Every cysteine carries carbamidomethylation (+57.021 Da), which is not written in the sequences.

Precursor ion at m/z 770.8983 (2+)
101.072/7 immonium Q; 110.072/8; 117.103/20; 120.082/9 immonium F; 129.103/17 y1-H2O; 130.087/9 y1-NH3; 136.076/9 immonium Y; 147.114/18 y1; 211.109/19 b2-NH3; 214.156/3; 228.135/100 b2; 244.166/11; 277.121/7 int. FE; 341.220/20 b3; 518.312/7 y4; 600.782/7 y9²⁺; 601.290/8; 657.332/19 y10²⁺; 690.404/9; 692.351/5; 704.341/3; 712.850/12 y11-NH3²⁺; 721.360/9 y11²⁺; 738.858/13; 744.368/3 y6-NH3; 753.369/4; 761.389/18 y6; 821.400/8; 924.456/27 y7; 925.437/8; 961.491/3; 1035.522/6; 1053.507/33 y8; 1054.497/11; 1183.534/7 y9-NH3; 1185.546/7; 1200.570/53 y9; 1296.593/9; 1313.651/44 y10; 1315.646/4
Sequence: VQIFEYNENTRK (0.99)
PTMs: none | Molecular formula: C68H105N19O22 | Monoisotopic mass: 1539.7682 Da | Observed mass: 1539.782 Da | Residues the ladder does not order: N7-E8, N9-R11

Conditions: The specimen is from Homo sapiens. Recorded for this sample: method: Q Exactive, LC-MS/MS. Proteins were cut into peptides with trypsin. The peptide ions were fragmented by HCD.